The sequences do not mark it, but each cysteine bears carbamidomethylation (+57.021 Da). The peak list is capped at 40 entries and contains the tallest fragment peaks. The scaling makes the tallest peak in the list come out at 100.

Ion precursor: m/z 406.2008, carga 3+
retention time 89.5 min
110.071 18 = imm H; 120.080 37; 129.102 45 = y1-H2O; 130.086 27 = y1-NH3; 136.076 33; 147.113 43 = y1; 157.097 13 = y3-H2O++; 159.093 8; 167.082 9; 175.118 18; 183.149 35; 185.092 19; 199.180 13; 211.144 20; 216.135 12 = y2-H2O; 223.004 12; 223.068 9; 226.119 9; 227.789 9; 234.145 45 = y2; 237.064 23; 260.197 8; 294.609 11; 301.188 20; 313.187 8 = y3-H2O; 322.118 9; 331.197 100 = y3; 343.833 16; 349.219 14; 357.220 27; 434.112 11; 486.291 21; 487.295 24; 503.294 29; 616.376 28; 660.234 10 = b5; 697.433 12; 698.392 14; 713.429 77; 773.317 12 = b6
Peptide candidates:
1) ELHINLIPSK with an iron(III) ion in place of three protons (+52.911 Da) (unlocalised), probability 0.90
Protein match: Heat shock protein HSP 90-alpha (Hsp90aa1, P07901)
Taxon: Mus musculus
Measured neutral mass: 1215.581 Da

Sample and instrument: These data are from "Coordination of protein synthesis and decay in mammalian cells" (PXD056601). Taxon: Mus musculus. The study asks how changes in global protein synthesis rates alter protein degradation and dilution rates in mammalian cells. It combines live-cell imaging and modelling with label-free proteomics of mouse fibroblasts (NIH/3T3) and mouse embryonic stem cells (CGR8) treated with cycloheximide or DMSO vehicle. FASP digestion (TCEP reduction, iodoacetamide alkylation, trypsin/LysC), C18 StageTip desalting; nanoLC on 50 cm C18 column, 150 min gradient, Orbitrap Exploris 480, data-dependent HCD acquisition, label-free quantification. Protease for the digest: trypsin. Instrument used: Orbitrap Exploris 480. Fragmentation used: HCD.